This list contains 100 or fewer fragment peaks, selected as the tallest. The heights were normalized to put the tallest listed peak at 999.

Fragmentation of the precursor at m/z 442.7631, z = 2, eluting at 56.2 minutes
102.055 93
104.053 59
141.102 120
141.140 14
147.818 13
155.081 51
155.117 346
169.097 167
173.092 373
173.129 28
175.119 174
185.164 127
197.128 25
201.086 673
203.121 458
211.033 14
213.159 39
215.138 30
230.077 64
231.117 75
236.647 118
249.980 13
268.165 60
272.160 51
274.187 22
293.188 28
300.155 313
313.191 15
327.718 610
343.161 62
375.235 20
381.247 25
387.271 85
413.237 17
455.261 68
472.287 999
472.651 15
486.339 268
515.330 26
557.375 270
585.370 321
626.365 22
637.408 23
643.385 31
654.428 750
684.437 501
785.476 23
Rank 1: AEVIPSLR
Match confidence: 99%
Elemental formula: C39H69N11O12
Calculated monoisotopic mass: 883.5127 Da
Mass error: -1.2 ppm
Share of listed intensity explained: 51%
Peak identities: 102.055: immonium E, 173.092: a_2, 175.119: y_1, 185.164: internal VI-CO, 201.086: b_2, 213.159: internal VI, 236.647: y_4++, 272.160: a_3, 293.188: y_5++, 300.155: b_3, 375.235: y_3, 413.237: b_4, 455.261: y_4-NH3, 472.287: y_4, 585.370: y_5, 684.437: y_6
Likely co-fragmented peptide: VMPAVIVR (2+, m/z 442.77): 231.117: b_2, 274.187: y_2, 387.271: y_3, 486.339: y_4, 557.375: y_5, 654.428: y_6

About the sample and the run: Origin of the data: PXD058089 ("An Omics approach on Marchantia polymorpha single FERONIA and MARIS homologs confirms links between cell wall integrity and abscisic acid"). Species of origin: Marchantia polymorpha. The protease used was trypsin. Fragmentation: HCD; instrument: Q Exactive Plus.